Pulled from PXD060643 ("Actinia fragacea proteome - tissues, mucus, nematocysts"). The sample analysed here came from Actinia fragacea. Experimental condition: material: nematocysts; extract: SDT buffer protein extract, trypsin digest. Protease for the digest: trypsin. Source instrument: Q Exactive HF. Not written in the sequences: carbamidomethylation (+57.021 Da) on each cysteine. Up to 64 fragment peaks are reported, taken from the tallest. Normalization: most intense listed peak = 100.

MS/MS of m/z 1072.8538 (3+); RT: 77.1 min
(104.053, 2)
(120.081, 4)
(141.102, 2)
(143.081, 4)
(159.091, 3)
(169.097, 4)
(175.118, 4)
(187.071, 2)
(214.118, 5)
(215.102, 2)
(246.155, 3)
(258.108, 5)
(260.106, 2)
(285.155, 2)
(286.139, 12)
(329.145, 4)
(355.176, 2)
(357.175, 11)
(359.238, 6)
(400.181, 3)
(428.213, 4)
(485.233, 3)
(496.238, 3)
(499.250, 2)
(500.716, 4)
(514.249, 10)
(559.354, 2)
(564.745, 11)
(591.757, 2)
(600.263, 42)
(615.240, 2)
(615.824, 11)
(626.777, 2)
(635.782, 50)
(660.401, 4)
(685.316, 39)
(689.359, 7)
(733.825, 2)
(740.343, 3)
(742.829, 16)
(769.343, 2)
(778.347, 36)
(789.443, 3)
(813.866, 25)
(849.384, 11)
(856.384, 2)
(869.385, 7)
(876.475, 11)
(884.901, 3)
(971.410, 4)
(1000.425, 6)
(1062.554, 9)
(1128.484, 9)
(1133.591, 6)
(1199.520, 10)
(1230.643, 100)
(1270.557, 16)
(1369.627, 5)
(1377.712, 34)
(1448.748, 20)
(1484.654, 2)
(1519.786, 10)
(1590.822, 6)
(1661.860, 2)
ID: VPESTPEEMQAAVDAAAAAFPAWSETSILAR, moderate, 75%; or PVESTPEEMQAAVDAAAAAFPAWSETSILAR, very weak, 25%
These differ by one swap of neighbours.
Neutral mass: 3215.540 Da
Fragment ions for the first candidate: 104.053 is imm(M), 120.081 is imm(F), 141.102 is int(PA-CO), 143.081 is int(AA), 159.091 is imm(W), 169.097 is int(PA), 175.118 is y1, 187.071 is int(DA), 214.118 is int(AAA), 215.102 is int(VD), 246.155 is y2, 258.108 is int(DAA), 260.106 is int(MQ), 285.155 is int(AAAA), 286.139 is int(STP), 329.145 is int(DAAA), 355.176 is int(PAW), 357.175 is int(AAVD), 359.238 is y3, 496.238 is b5-H2O, 514.249 is b5, 559.354 is y5, 615.240 is int(PEEMQ), 615.824 is y11(2+), 660.401 is y6, 689.359 is y12(2+), 740.343 is b7, 789.443 is y7, 869.385 is b8, 876.475 is y8, 1000.425 is b9, 1062.554 is y9, 1128.484 is b10, 1133.591 is y10, 1199.520 is b11, 1230.643 is y11, 1270.557 is b12, 1369.627 is b13, 1377.712 is y12, 1448.748 is y13, 1484.654 is b14, 1519.786 is y14, 1590.822 is y15, 1661.860 is y16